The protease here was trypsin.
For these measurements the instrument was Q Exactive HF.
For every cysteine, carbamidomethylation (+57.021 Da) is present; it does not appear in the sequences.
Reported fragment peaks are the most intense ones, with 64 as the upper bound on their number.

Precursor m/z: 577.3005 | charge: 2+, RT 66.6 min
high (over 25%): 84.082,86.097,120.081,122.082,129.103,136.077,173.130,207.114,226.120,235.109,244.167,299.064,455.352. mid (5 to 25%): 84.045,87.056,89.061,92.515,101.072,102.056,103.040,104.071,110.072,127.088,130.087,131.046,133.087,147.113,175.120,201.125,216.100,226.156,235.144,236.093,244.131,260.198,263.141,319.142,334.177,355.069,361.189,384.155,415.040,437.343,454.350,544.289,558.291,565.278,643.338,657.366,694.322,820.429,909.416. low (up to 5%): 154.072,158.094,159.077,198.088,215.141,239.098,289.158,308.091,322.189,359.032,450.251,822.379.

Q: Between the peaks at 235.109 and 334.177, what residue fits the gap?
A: The two peaks differ by 99.068; this matches valine (V), residue mass 99.068.

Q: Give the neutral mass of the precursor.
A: 1152.586 Da, the result of (m/z minus 1.00728) times 2.

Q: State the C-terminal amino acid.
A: Lysine, K.

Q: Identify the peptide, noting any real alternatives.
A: SFVYVAQDPK
Assignment confidence: 99%

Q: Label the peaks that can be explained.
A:
imm Q-NH3: 84.05
imm K-NH3: 84.08
imm Q: 101.07
imm F: 120.08
y1-H2O: 129.10
y1-NH3: 130.09
imm Y: 136.08
y1: 147.11
a2: 207.11
y2-H2O: 226.16
b2: 235.11
y2: 244.17
b3: 334.18
y5: 558.29
y6: 657.37
y7: 820.43

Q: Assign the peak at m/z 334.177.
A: The ion b3 accounts for m/z 334.177: the first 3 residues (SFV), charge 1+.

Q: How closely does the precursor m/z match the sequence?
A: The calculated m/z equals 577.2980; accordingly, the error equals +4.3 ppm.

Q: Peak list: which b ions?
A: b2 and b3.